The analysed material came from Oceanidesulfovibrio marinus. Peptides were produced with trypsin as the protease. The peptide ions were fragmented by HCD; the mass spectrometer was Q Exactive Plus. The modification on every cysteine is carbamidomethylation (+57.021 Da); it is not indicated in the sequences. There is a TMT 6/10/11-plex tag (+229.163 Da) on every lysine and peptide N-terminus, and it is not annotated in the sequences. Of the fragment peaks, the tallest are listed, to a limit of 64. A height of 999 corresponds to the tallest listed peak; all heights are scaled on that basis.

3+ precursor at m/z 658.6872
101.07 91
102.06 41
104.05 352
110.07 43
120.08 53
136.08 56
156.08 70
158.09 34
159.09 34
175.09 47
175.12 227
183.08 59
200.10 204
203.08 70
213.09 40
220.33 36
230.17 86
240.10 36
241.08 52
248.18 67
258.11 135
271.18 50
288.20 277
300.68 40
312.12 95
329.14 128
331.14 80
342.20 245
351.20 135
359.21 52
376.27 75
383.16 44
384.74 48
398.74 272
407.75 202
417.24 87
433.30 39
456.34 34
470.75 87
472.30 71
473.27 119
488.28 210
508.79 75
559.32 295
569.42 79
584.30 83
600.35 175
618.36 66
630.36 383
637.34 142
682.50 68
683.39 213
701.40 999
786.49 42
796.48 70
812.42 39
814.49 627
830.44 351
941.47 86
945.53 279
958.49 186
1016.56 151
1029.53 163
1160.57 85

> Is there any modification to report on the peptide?
No, none to report.

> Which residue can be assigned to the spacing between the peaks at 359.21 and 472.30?
With a residue mass of 113.08, leucine or isoleucine (L/I) matches the gap of 113.09.

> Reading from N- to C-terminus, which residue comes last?
Arginine (R).

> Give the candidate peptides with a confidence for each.
ELQTLMAQEAAAAELR
Reliability: high, 99%

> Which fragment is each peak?
101.07: imm(Q), 102.06: imm(E), 104.05: imm(M), 158.09: y1-NH3, 175.09: internal MA-CO, 175.12: y1, 200.10: internal AQ, 203.08: internal MA, 230.17: whole tag, 240.10: internal QE-H2O, 258.11: internal QE, 271.18: y2-NH3, 288.20: y2, 329.14: internal AQE, 331.14: internal MAQ, 342.20: y7-H2O^2, 351.20: y7^2, 359.21: b1, 417.24: y3, 470.75: y9-H2O^2, 472.30: b2, 488.28: y4, 559.32: y5, 600.35: b3, 630.36: y6, 637.34: y12^2, 683.39: b4-H2O, 701.40: b4, 786.49: a5, 796.48: b5-H2O, 812.42: y8-H2O, 814.49: b5, 830.44: y8, 941.47: y9-NH3, 945.53: b6, 958.49: y9, 1016.56: b7, 1029.53: y10, 1160.57: y11

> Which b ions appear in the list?
b1, b2, b3, b4, b5, b6 and b7.

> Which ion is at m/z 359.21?
m/z 359.21: b1, the first residue (E), charge 1+.

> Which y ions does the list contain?
y1, y2, y3, y4, y5, y6, y7, y8, y9, y10, y11 and y12.